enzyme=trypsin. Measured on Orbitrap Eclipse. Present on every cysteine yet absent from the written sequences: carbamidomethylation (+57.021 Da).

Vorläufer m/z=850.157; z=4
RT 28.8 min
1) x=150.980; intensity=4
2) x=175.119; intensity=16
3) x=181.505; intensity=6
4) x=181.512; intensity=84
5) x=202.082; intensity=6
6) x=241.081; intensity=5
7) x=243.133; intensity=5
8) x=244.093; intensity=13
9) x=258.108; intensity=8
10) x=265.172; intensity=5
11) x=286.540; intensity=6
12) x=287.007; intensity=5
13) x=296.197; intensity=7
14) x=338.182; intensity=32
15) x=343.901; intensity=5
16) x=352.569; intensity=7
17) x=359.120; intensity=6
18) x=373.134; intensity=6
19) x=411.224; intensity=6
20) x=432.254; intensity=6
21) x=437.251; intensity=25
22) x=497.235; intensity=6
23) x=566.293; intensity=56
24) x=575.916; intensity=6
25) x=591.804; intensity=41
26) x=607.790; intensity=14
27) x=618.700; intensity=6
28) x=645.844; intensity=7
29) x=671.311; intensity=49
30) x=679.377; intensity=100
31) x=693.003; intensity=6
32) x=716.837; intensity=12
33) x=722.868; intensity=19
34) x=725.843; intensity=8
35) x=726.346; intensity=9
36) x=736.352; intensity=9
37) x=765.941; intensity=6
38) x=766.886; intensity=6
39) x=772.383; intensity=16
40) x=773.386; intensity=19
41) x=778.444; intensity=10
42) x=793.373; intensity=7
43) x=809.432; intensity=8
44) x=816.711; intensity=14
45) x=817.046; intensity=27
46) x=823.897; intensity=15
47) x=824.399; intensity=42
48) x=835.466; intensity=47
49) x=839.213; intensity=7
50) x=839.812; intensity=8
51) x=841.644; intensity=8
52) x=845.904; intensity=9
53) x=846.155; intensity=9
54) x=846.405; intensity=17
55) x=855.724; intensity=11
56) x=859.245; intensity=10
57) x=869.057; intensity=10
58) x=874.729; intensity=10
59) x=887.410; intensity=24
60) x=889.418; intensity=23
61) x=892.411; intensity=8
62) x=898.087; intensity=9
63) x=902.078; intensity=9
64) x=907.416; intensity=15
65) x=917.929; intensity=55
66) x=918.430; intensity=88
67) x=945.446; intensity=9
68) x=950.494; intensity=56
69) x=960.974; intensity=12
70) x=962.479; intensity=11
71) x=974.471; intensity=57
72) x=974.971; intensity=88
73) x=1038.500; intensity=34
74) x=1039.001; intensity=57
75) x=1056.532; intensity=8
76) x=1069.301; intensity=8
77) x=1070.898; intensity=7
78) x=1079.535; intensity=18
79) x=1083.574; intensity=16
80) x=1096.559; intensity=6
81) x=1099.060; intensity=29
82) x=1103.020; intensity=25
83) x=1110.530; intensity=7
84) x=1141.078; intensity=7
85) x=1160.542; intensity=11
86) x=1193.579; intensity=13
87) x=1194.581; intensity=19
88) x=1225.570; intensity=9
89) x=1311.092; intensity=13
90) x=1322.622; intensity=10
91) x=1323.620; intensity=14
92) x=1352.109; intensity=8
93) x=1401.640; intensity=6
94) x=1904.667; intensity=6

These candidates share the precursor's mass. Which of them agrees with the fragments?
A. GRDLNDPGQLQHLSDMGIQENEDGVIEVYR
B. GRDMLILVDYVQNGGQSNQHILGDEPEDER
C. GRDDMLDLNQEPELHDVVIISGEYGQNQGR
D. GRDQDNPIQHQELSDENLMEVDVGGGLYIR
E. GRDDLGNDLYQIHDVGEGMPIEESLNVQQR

Option A.

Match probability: 99%
Peak assignments: 175.119: y1 | 243.133: internal IE | 244.093: internal EN | 258.108: internal QE | 338.182: y2 | 359.120: internal NED | 373.134: internal ENE | 437.251: y3 | 566.293: y4 | 671.311: b6 | 679.377: y5 | 716.837: y12-H2O^2 | 722.868: b13^2 | 725.843: y12^2 | 726.346: y12^2+i | 773.386: y13-H2O^2 | 778.444: y6 | 816.711: b22^3 | 817.046: b22^3+i | 823.897: b15^2 | 835.466: y7 | 845.904: prec-NH3^4 | 846.155: prec-NH3^4+i | 846.405: prec-NH3^4+2i | 889.418: b16^2 | 917.929: b17^2 | 918.430: b17^2+i | 950.494: y8 | 974.471: b18^2 | 974.971: b18^2+i | 1038.500: b19^2 | 1039.001: b19^2+i | 1079.535: y9 | 1103.020: b20^2 | 1193.579: y10 | 1194.581: b11 | 1322.622: y11 | 1323.620: y11+i